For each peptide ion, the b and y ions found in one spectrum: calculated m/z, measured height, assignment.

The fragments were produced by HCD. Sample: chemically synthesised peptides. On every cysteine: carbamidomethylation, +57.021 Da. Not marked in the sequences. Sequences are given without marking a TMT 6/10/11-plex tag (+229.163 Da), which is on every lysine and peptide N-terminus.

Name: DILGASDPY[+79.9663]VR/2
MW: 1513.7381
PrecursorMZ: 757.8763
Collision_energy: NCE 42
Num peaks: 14
175.119 290 y1
274.187 40 y2
345.197 579 b1
458.281 220 b2
571.365 120 b3
614.270 999 y4
628.387 120 b4
699.424 60 b5
786.456 40 b6
816.329 10 y6
901.483 180 b7
944.387 30 y8
1057.471 10 y9
1170.555 10 y10

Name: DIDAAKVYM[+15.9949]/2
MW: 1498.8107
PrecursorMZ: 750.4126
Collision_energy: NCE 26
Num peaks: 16
329.117 50 y2
345.197 240 b1
458.281 160 b2
536.824 260 b6 2+
573.308 899 b3
586.358 659 b7 2+
644.345 100 b4
667.890 999 b8 2+
715.382 170 b5
785.443 60 y4
856.480 70 y5
927.517 500 y6
1042.544 120 y7
1072.640 60 b6
1155.628 110 y8
1171.709 50 b7

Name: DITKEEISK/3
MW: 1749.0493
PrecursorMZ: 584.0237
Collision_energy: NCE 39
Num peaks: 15
345.197 999 b1
376.276 444 y1
458.281 333 b2
458.797 111 b4 2+
463.308 555 y2
523.318 222 b5 2+
559.329 222 b3
576.392 333 y3
587.840 555 b6 2+
596.371 111 y6 2+
644.382 111 b7 2+
646.895 222 y7 2+
703.437 222 y8 2+
705.434 222 y4
834.477 222 y5

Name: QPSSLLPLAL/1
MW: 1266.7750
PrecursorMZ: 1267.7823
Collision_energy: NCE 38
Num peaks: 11
203.139 10 y2
358.229 999 b1
413.276 70 y4
455.282 40 b2
526.360 10 y5
542.314 130 b3
629.346 669 b4
742.430 569 b5
855.514 250 b6
952.567 10 b7
1065.651 20 b8

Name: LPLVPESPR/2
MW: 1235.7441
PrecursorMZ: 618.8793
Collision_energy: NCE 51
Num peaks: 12
175.119 567 y1
272.172 395 y2
343.254 999 b1
359.204 419 y3
440.307 308 b2
488.246 37 y4
553.391 518 b3
585.299 333 y5
652.460 123 b4
684.367 62 y6
797.452 37 y7
894.504 136 y8

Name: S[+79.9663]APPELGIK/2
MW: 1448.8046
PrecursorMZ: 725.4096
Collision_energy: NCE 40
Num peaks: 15
376.276 999 y1
397.169 619 b1
443.284 140 y6 2+
468.206 90 b2
489.360 230 y2
491.810 689 y7 2+
546.381 719 y3
659.465 529 y4
788.508 140 y5
791.354 40 b5
885.561 490 y6
904.438 10 b6
961.459 20 b7
982.613 989 y7
1053.651 160 y8

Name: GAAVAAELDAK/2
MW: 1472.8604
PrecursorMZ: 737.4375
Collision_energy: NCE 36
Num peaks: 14
376.276 420 y1
447.313 999 y2
528.334 150 b4
562.340 150 y3
599.371 180 b5
670.409 140 b6
675.424 140 y4
799.451 210 b7
804.466 100 y5
875.504 90 y6
912.535 70 b8
946.541 90 y7
1027.562 370 b9
1098.599 50 b10

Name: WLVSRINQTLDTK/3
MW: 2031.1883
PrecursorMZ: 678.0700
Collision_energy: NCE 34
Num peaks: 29
376.276 320 y1
416.250 300 b1
436.271 100 b5 2+
477.323 999 y2
529.334 260 b2
549.835 50 b7 2+
592.350 370 y3
613.864 80 b8 2+
628.402 320 b3
659.388 40 y9 2+
664.388 120 b9 2+
702.904 80 y10 2+
705.434 260 y4
715.434 90 b4
720.930 70 b10 2+
752.438 180 y11 2+
778.443 739 b11 2+
806.482 220 y5
808.980 330 y12 2+
828.967 60 b12 2+
871.535 20 b5
934.541 60 y6
1048.584 90 y7
1098.662 30 b7
1161.668 60 y8
1226.721 30 b8
1327.768 50 b9
1440.852 20 b10
1555.879 70 b11

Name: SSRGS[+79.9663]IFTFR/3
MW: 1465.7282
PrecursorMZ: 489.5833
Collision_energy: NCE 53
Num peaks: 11
175.119 999 y1
280.671 360 b3 2+
309.182 130 b4 2+
317.202 290 b1
322.187 190 y2
404.234 270 b2
423.235 190 y3
532.258 40 y8 2+
570.303 220 y4
617.357 60 b4
683.388 50 y5

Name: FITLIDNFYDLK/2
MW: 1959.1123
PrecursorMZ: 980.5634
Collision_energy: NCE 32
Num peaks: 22
376.276 400 y1
377.239 599 b1
489.360 999 y2
490.323 490 b2
591.370 470 b3
604.387 230 y3
704.454 549 b4
767.450 210 y4
817.539 350 b5
914.518 120 y5
932.565 569 b6
1028.561 509 y6
1046.608 150 b7
1143.588 440 y7
1193.677 150 b8
1256.672 360 y8
1356.740 70 b9
1369.756 180 y9
1470.804 370 y10
1471.767 539 b10
1583.888 180 y11
1584.851 160 b11

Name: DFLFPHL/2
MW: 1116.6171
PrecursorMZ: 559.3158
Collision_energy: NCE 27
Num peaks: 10
269.161 170 y2
345.197 40 b1
366.214 589 y3
492.266 60 b2
493.768 669 b6 2+
513.282 30 y4
605.350 330 b3
752.418 999 b4
773.434 10 y6
849.471 60 b5

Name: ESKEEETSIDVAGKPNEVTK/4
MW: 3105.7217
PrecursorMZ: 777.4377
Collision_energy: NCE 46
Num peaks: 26
376.276 839 y1
402.255 230 b3 2+
466.776 539 b4 2+
477.323 929 y2
531.298 889 b5 2+
576.392 390 y3
595.819 999 b6 2+
646.343 500 b7 2+
665.908 90 y8 2+
689.859 270 b8 2+
701.427 140 y9 2+
705.434 220 y4
746.401 70 b9 2+
750.961 50 y10 2+
803.503 30 b3
803.914 569 b10 2+
808.475 50 y11 2+
819.477 180 y5
877.476 50 b18 3+
916.530 799 y6
932.545 180 b4
1061.588 180 b5
1190.630 140 b6
1291.678 50 b7
1378.710 40 b8
1606.821 70 b10

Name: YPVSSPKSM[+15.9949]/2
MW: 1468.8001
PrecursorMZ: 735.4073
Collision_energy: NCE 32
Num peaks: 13
393.234 999 b1
490.286 34 b2
539.294 57 y8 2+
589.355 114 b3
609.368 148 b7 2+
652.884 125 b8 2+
676.387 102 b4
707.396 136 y4
763.419 125 b5
794.428 68 y5
881.460 114 y6
980.528 34 y7
1077.581 500 y8

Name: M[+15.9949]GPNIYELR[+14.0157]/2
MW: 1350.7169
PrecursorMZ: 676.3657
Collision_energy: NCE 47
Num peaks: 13
189.135 999 y1
302.219 819 y2
354.208 230 y5 2+
377.206 60 b1
431.261 50 y3
434.227 70 b2
594.325 70 y4
645.323 110 b4
707.409 40 y5
758.407 40 b5
821.452 30 y6
918.504 70 y7
975.526 170 y8